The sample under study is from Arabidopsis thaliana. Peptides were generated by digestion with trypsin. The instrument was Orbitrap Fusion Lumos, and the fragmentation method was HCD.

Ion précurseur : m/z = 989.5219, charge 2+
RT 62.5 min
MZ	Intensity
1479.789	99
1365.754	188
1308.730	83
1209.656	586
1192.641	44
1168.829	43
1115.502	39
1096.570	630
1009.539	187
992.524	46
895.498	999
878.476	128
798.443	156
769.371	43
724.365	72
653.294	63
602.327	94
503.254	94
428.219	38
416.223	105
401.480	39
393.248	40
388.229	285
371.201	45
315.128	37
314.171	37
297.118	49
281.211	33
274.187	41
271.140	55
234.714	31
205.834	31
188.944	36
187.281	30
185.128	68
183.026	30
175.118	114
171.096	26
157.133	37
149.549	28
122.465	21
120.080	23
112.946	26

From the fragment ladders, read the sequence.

For the precursor at m/z 989.5219 in charge state 2+, the neutral mass is 1977.029 Da.

y series (read from the C-terminus; start 19.018, water plus a proton):
y1 175.118: +156.100 = R
y2 274.187: +99.069 = V
y3 388.229: +114.042 = N
y4 503.254: +115.025 = D
y5 602.327: +99.073 = V
y7 798.443: +196.116 = a mass that would fit P + V
y8 895.498: +97.055 = P
y9 1009.539: +114.041 = N
y10 1096.570: +87.031 = S
y11 1209.656: +113.086 = L/I
y12 1308.730: +99.074 = V
y13 1365.754: +57.024 = G
y14 1479.789: +114.035 = N
What remains between the final y ion and the whole peptide (MH+)? 498.25 = a stretch of undetermined residues

Start at 1.007 (a proton) and follow the b series from the N-terminus:
b2 185.128: +184.121 = a mass that would fit A + L/I
b3 314.171: +129.043 = E
b 769.371: +455.200 = a stretch of undetermined residues

Joining the ladders at b 314.171 and y 1479.789: 185.08 = a mass that would fit A + N, or G + Q

Combined: (184.121 Da)E(185.08 Da)NGVLSNP(196.116 Da)VDNVR. These steps give only the mass of each gap. L is written for L/I.

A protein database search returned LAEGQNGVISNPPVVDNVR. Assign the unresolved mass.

184.121: LA, 184.121 by calculation
185.08: GQ, 185.080 by calculation
196.116: PV, 196.121 by calculation
The whole peptide comes to 1977.028 Da, against 1977.029 measured.

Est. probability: 99%
Marked peaks: 175.118: y_1, 274.187: y_2, 388.229: y_3, 503.254: y_4, 602.327: y_5, 798.443: y_7, 895.498: y_8, 1009.539: y_9, 1096.570: y_10, 1209.656: y_11, 1308.730: y_12, 1365.754: y_13, 1479.789: y_14, 185.128: b_2, 314.171: b_3, 769.371: b_8, 371.201: y_3-NH3, 878.476: y_8-NH3, 992.524: y_9-NH3, 1192.641: y_11-NH3, 653.294: b_7-NH3, 157.133: a_2, 271.140: NGV internal, 297.118: EGQ-H2O internal, 315.128: EGQ internal, 393.248: PPVV internal